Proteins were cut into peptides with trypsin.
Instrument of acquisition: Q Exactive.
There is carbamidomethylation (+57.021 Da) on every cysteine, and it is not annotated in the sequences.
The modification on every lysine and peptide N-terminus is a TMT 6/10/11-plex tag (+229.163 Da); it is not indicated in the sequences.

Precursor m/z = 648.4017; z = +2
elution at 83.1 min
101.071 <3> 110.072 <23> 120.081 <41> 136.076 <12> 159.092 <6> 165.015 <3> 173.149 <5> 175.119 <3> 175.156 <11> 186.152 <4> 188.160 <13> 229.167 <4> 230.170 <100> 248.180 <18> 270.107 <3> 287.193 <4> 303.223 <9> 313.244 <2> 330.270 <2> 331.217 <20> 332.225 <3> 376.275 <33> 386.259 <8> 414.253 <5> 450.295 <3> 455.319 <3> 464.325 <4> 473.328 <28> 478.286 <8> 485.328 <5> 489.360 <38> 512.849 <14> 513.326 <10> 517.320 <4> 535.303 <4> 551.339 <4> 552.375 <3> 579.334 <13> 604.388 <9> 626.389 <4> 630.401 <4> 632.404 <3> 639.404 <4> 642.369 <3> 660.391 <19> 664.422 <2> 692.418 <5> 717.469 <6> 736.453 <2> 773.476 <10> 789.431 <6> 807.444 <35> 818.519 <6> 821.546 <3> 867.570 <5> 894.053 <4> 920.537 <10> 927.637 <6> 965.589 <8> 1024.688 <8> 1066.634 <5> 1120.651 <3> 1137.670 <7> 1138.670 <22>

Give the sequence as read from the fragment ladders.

Given a precursor m/z of 648.4017 and a charge of 2+, the neutral mass equals 1294.789 Da.

y series | from C-terminus | start H2O + H+ (19.018):
y1 376.275: +357.257 = K(+229.16)
y2 489.360: +113.085 = L/I
y3 604.388: +115.028 = D
y4 717.469: +113.081 = L/I
y5 818.519: +101.050 = T
y6 965.589: +147.070 = F
Beyond the last y ion, up to the whole peptide (MH+): 330.21 = T with the terminal +229.16

b ladder as read from the N-terminus, with a proton (1.007) as the base:
b1 331.217: +330.210 = T with the terminal +229.16
b2 478.286: +147.069 = F
b3 579.334: +101.048 = T
b4 692.418: +113.084 = L/I
b5 807.444: +115.026 = D
b6 920.537: +113.093 = L/I
Remaining mass between the last b ion and MH+ - H2O: 357.25 = K(+229.16)

We match the spectrum to TFTLDIK, calculated mass 1294.790 Da. The steps do not tell L from I, so the letters chosen there are not shown by the ladders.

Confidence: 99%
Peak annotations: 376.28 is y1; 489.36 is y2; 604.39 is y3; 717.47 is y4; 818.52 is y5; 965.59 is y6; 331.22 is b1; 478.29 is b2; 579.33 is b3; 692.42 is b4; 807.44 is b5; 920.54 is b6; 789.43 is b5-H2O; 303.22 is a1; 450.30 is a2; 551.34 is a3; 664.42 is a4; 120.08 is immonium F; 230.17 is whole tag